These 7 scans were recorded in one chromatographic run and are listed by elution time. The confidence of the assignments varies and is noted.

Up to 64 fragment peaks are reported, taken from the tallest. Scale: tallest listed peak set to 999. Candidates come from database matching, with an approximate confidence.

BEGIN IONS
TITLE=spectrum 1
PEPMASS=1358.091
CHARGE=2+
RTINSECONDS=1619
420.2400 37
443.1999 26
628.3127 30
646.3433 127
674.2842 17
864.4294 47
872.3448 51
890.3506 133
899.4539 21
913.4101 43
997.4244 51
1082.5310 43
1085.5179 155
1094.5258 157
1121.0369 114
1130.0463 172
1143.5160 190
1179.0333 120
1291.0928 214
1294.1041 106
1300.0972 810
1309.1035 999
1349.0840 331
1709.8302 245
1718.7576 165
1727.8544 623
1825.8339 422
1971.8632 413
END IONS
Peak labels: 420.2400: y4; 646.3433: y6; 997.4244: y9; 1825.8339: y17; 913.4101: y17++; 1143.5160: y21++; 1179.0333: y22++; 674.2842: b7; 890.3506: b9; 1718.7576: b17; 899.4539: y9-H3PO4; 1727.8544: y17-H3PO4; 864.4294: y17-H3PO4++; 1094.5258: y21-H3PO4++; 1130.0463: y22-H3PO4++; 872.3448: b9-H2O; 1971.8632: b20-H3PO4; 1309.1035: parent-H3PO4++; 1349.0840: parent-H2O++
Proposed peptides:
  GEGDAPFSEPGTTSTQRPSS[+79.9663]PETATK (prob. 0.80)
  GEGDAPFSEPGTTSTQRPS[+79.9663]SPETATK (prob. 0.05)
The peaks do not settle the modification site.
Neutral mass: 2714.167 Da

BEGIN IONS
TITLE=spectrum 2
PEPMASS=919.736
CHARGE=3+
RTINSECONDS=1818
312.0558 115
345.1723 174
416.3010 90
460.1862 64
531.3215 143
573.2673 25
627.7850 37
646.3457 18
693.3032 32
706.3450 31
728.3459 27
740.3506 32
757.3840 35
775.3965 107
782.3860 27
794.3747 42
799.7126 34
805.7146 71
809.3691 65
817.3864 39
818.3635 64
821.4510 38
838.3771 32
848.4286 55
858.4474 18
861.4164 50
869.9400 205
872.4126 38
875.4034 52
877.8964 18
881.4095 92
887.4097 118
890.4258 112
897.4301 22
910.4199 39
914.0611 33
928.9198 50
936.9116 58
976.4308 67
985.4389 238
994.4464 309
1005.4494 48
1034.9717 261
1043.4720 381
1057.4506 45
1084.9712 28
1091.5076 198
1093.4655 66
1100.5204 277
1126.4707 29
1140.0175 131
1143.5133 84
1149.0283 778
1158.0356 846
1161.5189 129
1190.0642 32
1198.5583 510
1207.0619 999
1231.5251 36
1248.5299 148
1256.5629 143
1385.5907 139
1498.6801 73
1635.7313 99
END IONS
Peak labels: 416.3010: y3; 531.3215: y4; 646.3457: y5; 775.3965: y6; 890.4258: y7; 1005.4494: y8; 1256.5629: y21++; 460.1862: b4; 573.2673: b5; 706.3450: b12++; 757.3840: y6-H2O; 872.4126: y7-H2O; 1161.5189: y10-H3PO4; 1248.5299: y11-H3PO4; 1385.5907: y12-H3PO4; 693.3032: y12-H3PO4++; 1498.6801: y13-H3PO4; 1635.7313: y14-H3PO4; 818.3635: y14-H3PO4++; 994.4464: y17-H3PO4++; 1100.5204: y19-H3PO4++; 1158.0356: y20-H3PO4++; 914.0611: parent-NH3+++
Proposed peptides:
  NMVDLVNTHHLHSSS[+79.9663]DDEDDRLK (prob. 0.65)
  NMVDLVNTHHLHSS[+79.9663]SDDEDDRLK (prob. 0.20)
  NMVDLVNTHHLHS[+79.9663]SSDDEDDRLK (prob. 0.10)
The peaks do not settle the modification site.
Neutral mass: 2756.186 Da

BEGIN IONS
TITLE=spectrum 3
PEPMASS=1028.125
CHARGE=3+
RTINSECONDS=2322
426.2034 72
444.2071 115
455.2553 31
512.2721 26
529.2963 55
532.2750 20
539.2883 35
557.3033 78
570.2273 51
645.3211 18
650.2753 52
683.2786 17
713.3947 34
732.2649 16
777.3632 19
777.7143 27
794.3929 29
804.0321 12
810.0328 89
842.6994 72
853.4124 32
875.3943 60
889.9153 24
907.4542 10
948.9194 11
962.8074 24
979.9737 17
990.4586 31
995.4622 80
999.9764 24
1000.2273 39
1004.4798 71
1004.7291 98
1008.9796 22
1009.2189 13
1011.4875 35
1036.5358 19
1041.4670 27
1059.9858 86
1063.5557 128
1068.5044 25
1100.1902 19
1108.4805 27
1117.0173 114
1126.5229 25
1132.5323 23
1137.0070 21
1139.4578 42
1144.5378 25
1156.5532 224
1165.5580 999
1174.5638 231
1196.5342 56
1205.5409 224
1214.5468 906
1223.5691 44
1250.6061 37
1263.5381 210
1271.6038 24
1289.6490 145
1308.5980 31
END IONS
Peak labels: 853.4124: y7; 1063.5557: y9; 532.2750: y9++; 1289.6490: y11; 645.3211: y11++; 777.3632: y13++; 1263.5381: y21++; 444.2071: b5; 557.3033: b6; 1174.5638: y10-H2O; 889.9153: y15-H3PO4++; 1214.5468: y21-H3PO4++; 426.2034: b5-H2O; 539.2883: b6-H2O; 529.2963: a6; 995.4622: parent-H3PO4+++; 650.2753: int. PPNPED
Proposed peptides:
  TGDLGIPPNPEDRS[+79.9663]PS[+79.9663]PEPIYNSEGKR (prob. 0.90)
Mods: phosphorylation on S14 and phosphorylation on S16
Theoretical neutral mass: 3081.3482 Da
Neutral mass: 3081.353 Da

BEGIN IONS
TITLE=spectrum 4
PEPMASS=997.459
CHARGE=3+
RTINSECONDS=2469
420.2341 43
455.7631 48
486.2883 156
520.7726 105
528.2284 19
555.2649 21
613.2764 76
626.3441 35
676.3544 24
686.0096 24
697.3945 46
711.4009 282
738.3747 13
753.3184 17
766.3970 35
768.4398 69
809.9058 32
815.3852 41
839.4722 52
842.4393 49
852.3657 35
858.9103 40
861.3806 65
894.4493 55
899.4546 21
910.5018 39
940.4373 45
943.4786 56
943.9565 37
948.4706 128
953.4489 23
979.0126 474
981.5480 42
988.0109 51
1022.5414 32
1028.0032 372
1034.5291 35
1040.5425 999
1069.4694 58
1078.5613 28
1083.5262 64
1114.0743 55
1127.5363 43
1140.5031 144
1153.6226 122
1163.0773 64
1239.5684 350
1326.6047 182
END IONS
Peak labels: 486.2883: y4; 711.4009: y6; 842.4393: y7; 943.4786: y8; 1040.5425: y9; 520.7726: y9++; 1153.6226: y10; 613.2764: b5; 940.4373: b8; 1069.4694: b9; 1140.5031: b10; 1239.5684: b11; 1326.6047: b12; 1022.5414: y9-H2O; 528.2284: int. PETEA
Proposed peptides:
  KEEPEPETEAVSSS[+79.9663]QEIPTMPQPIEK (prob. 0.60)
  KEEPEPETEAVSS[+79.9663]SQEIPTMPQPIEK (prob. 0.30)
The peaks do not settle the modification site.
Neutral mass: 2989.355 Da

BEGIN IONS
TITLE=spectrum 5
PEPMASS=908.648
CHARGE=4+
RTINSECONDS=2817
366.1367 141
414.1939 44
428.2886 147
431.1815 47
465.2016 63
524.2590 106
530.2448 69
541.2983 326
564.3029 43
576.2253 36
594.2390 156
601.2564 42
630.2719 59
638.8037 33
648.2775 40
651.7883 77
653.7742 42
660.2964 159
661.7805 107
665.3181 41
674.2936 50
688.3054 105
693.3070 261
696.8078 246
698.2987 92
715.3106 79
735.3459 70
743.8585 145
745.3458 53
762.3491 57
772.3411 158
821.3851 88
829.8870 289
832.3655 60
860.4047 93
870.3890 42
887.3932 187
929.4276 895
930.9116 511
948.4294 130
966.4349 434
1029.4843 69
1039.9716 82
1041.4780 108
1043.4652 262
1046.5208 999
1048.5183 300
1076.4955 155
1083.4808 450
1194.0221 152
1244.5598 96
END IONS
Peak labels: 465.2016: b4; 594.2390: b5; 693.3070: b6; 948.4294: b9; 541.2983: y9-H3PO4++; 743.8585: y13-H3PO4++; 829.8870: y15-H3PO4++; 887.3932: y16-H3PO4++; 930.9116: y17-H3PO4++; 966.4349: y18-H3PO4++; 1039.9716: y19-H3PO4++; 1083.4808: y20-H3PO4++; 576.2253: b5-H2O; 1029.4843: b10-H2O
Proposed peptides:
  YSDVEVPASVTGYSFASDGDSGTC[+57.0215]S[+79.9663]PLRHSFQK (prob. 0.60)
  YSDVEVPASVTGYSFASDGDSGTC[+57.0215]SPLRHS[+79.9663]FQK (prob. 0.30)
The peaks do not settle the modification site.
Neutral mass: 3630.563 Da

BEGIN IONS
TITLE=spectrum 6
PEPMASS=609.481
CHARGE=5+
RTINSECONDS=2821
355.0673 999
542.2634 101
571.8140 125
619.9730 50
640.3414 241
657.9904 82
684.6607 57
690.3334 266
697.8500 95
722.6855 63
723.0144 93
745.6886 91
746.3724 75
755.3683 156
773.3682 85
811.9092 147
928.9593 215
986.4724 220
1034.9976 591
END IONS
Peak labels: 571.8140: y9++; 640.3414: y10++; 697.8500: y11++; 755.3683: y12++; 811.9092: y13++; 928.9593: y15++; 986.4724: y16++; 657.9904: y16+++; 1034.9976: y17++; 690.3334: y17+++; 722.6855: y18+++; 723.0144: y18+++ isotope
Proposed peptides:
  DFYLATS[+79.9663]PPDSFLDDHHLTRPHPER (prob. 0.65)
  DFY[+79.9663]LATSPPDSFLDDHHLTRPHPER (prob. 0.10)
  DFYLAT[+79.9663]SPPDSFLDDHHLTRPHPER (prob. 0.10)
The peaks do not settle the modification site.
Neutral mass: 3042.369 Da

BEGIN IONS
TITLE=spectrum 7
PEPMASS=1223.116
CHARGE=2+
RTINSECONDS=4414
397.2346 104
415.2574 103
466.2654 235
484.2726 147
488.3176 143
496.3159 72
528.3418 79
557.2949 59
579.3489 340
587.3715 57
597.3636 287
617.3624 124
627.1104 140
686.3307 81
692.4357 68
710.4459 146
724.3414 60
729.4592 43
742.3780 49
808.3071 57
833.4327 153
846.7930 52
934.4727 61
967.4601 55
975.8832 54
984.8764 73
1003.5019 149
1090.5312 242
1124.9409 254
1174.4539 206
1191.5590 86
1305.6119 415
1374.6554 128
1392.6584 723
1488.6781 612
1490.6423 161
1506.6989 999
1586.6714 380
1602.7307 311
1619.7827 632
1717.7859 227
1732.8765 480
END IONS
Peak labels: 488.3176: y4; 617.3624: y5; 833.4327: y7; 934.4727: y8; 1490.6423: y13; 1717.7859: y15; 415.2574: b4; 1003.5019: y9-H3PO4; 1090.5312: y10-H3PO4; 1305.6119: y12-H3PO4; 1392.6584: y13-H3PO4; 1506.6989: y14-H3PO4; 1586.6714: y14-H2O; 1619.7827: y15-H3PO4; 1732.8765: y16-H3PO4; 484.2726: b5-H2O; 597.3636: b6-H2O; 710.4459: b7-H2O
Proposed peptides:
  SILTSLLLNSSQSS[+79.9663]TSEETVLR (prob. 0.55)
  SILTSLLLNSSQS[+79.9663]STSEETVLR (prob. 0.20)
  SILTSLLLNSSQSST[+79.9663]SEETVLR (prob. 0.10)
The peaks do not settle the modification site.
Neutral mass: 2444.217 Da

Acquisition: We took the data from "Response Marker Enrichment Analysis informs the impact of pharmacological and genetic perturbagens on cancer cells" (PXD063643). Sample from Homo sapiens. Digestion: trypsin. Analysis was carried out on Q Exactive.